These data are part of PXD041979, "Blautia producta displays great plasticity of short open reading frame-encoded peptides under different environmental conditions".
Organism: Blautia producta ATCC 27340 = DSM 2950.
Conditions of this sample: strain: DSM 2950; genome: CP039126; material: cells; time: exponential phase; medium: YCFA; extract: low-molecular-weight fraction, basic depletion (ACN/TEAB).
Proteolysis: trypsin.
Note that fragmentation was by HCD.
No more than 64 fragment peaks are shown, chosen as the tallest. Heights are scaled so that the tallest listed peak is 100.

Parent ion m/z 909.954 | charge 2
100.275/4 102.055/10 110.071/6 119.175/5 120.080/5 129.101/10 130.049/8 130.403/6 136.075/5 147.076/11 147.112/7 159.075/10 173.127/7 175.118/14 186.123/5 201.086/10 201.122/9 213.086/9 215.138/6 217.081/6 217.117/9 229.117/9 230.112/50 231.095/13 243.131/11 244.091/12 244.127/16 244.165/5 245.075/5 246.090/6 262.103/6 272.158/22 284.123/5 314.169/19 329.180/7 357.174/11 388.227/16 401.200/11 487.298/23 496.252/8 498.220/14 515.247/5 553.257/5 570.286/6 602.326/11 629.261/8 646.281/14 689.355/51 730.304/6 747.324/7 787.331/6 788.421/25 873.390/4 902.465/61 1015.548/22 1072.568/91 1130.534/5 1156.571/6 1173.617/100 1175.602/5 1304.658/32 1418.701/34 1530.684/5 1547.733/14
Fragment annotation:
mz,ion
1173.617,y11
1072.568,y10
902.465,y8
689.355,y6
1418.701,y13
1304.658,y12
788.421,y7
487.298,y4
272.158,b3
1015.548,y9
314.169,AIE internal
388.227,y3
175.118,y1
1547.733,y14
498.220,b5-NH3
646.281,b6
244.091,EN internal
243.131,IE internal
602.326,y5
401.200,b4
357.174,IEN internal
159.075,b2
102.055,imm E
629.261,b6-NH3
747.324,b7
730.304,b7-NH3
215.138,IE-CO internal
246.090,NM internal
787.331,b8-NH3
515.247,b5
244.165,a3
1130.534,b11
Candidate: SAIENMTGLNVSDVNVR
Confidence: secure, 99%
Calculated monoisotopic mass: 1817.8942 Da
Explained intensity: 72%
Backbone bonds with an ion: 14 of 16
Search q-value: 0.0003
From protein: Asp23/Gls24 family envelope stress response protein (GXM18_27990, A0ABX6JJP1)
Precursor neutral mass: 1817.893 Da
Order not shown by the fragments: S1-A2, N15-V16